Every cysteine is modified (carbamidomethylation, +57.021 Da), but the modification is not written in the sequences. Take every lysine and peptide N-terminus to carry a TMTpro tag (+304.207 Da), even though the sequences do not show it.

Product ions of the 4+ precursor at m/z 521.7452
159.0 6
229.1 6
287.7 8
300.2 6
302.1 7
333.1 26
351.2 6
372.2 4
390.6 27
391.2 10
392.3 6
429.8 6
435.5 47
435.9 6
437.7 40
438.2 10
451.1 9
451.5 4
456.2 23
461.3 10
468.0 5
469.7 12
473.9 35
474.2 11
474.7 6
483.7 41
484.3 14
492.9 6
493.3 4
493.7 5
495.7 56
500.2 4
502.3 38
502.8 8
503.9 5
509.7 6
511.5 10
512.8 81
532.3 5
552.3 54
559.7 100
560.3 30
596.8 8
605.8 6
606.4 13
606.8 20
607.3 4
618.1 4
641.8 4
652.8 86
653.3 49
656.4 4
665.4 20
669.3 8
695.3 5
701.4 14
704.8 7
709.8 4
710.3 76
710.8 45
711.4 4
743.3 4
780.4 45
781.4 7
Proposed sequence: SCLDWDEPAEGHHAR
Match probability: 99%
Modifications: only the fixed ones
Chemical formula: C82[13C]7H131N25[15N]2O29S
Explained intensity: 41%
Bond coverage: 5 of 14
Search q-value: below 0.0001
Order not shown by the fragments: S1-C2, D6-E7, P8-R15
Peak labels:
159.0 6 imm W
229.1 6 n/a
287.7 8 n/a
300.2 6 n/a
302.1 7 n/a
333.1 26 n/a
351.2 6 n/a
372.2 4 n/a
390.6 27 n/a
391.2 10 n/a
392.3 6 n/a
429.8 6 n/a
435.5 47 n/a
435.9 6 n/a
437.7 40 y8²⁺
438.2 10 n/a
451.1 9 n/a
451.5 4 n/a
456.2 23 n/a
461.3 10 n/a
468.0 5 n/a
469.7 12 n/a
473.9 35 n/a
474.2 11 y12³⁺
474.7 6 n/a
483.7 41 n/a
484.3 14 n/a
492.9 6 n/a
493.3 4 n/a
493.7 5 n/a
495.7 56 n/a
500.2 4 n/a
502.3 38 y9²⁺ or y4-H2O
502.8 8 n/a
503.9 5 n/a
509.7 6 n/a
511.5 10 n/a
512.8 81 n/a
532.3 5 n/a
552.3 54 b2
559.7 100 y10²⁺
560.3 30 n/a
596.8 8 n/a
605.8 6 b7²⁺
606.4 13 n/a
606.8 20 n/a
607.3 4 n/a
618.1 4 n/a
641.8 4 n/a
652.8 86 y11²⁺
653.3 49 n/a
656.4 4 n/a
665.4 20 b3
669.3 8 n/a
695.3 5 n/a
701.4 14 y12-H2O²⁺
704.8 7 n/a
709.8 4 n/a
710.3 76 y12²⁺
710.8 45 n/a
711.4 4 n/a
743.3 4 n/a
780.4 45 b4
781.4 7 b4 M+1

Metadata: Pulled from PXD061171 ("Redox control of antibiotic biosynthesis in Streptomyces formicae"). Sample source (organism): Streptomyces formicae. Experimental condition: material: whole-cell biomass; medium: SFM agar; time: 5 days growth. Digestion enzyme: trypsin. MS/MS on Orbitrap Eclipse, fragmentation by CID. Fragment masses are of low resolution, good to about 0.5 m/z.